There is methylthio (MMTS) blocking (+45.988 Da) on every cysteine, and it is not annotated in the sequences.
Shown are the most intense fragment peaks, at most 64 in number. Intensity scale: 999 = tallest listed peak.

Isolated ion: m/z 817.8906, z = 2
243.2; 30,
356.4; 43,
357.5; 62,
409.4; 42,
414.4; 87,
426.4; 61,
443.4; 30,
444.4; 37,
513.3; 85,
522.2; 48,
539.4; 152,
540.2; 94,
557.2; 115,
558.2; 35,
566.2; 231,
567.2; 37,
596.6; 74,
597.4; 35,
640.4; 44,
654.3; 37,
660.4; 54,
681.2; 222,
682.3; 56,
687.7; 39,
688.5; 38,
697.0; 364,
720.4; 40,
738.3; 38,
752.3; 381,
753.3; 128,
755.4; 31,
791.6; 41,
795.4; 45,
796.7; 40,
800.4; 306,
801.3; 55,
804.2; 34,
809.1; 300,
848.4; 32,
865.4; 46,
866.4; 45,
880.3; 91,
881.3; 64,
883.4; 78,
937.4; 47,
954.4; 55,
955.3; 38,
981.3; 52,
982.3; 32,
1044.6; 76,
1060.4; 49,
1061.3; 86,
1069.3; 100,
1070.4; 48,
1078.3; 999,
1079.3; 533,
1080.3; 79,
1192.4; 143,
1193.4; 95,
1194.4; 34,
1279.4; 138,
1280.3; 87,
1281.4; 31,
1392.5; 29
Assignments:
y5 566.2
y6 681.2
y7 752.3
y8 880.3
y9 981.3
y10 1078.3
y11 1192.4
y12 1279.4
y12++ 640.4
y13++ 697.0
b2 243.2
b5 557.2
b6 654.3
b7 755.4
b8 883.4
b9 954.4
b10 1069.3
y10-H2O 1060.4
y10-NH3 1061.3
b7-NH3 738.3
b8-H2O 865.4
b9-NH3 937.4
prec-H2O++ 809.1
b5 isotope 558.2
y5 isotope 567.2
y6 isotope 682.3
y7 isotope 753.3
y8 isotope 881.3
b9 isotope 955.3
y9 isotope 982.3
b10 isotope 1070.4
y10 isotope 1079.3
y11 isotope 1193.4
y12 isotope 1280.3
ID: LEISNPTQADGGNYR [0.99]
Modifications: none | Molecular formula: C68H107N21O26 | Calculated monoisotopic mass: 1633.7696 Da | Precursor error: -1.8 ppm | Bond coverage: 9 of 14 | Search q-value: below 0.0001 | Species: Bemisia tabaci

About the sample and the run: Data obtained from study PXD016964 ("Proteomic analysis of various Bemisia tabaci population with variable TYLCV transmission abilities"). The sample was taken from Bemisia tabaci. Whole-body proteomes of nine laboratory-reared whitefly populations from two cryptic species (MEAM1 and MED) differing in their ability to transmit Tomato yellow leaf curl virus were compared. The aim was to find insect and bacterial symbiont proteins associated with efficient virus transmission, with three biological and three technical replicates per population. Cleaved with trypsin. Spectra were acquired on LTQ Orbitrap Velos. Fragment m/z values are accurate only to about 0.5.